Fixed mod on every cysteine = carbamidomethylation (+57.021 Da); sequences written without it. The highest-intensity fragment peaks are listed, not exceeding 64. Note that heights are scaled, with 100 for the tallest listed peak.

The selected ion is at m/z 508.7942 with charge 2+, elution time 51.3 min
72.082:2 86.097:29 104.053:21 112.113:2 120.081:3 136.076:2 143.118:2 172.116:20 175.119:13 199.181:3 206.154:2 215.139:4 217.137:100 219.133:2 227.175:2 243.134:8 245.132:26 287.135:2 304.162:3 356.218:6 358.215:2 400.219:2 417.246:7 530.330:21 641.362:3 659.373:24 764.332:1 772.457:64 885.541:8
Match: MILELIER
Assignment confidence: confident
Precursor error: +0.2 ppm
Bond coverage: 7 of 7
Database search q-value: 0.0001
Observed mass: 1015.574 Da
Residues whose order the peaks leave open: none
Explained peaks:
175.119 y1 +R
304.162 y2 +E
417.246 y3 +I
530.330 y4 +L
659.373 y5 +E
772.457 y6 +L
885.541 y7 +I
245.132 b2 +MI
358.215 b3 +L
287.135 y2-NH3
400.219 y3-NH3
641.362 y5-H2O
217.137 a2
199.181 internal-IL-CO
215.139 internal-LE-CO
227.175 internal-IL
243.134 internal-LE
356.218 internal-ILE
86.097 imm. L/I
104.053 imm. M

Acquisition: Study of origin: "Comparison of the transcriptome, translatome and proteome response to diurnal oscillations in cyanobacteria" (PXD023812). Sample organism: Synechocystis sp. PCC 6803 substr. GT-I. Proteins were digested with trypsin. The instrument was Q Exactive HF, and the fragmentation method was HCD.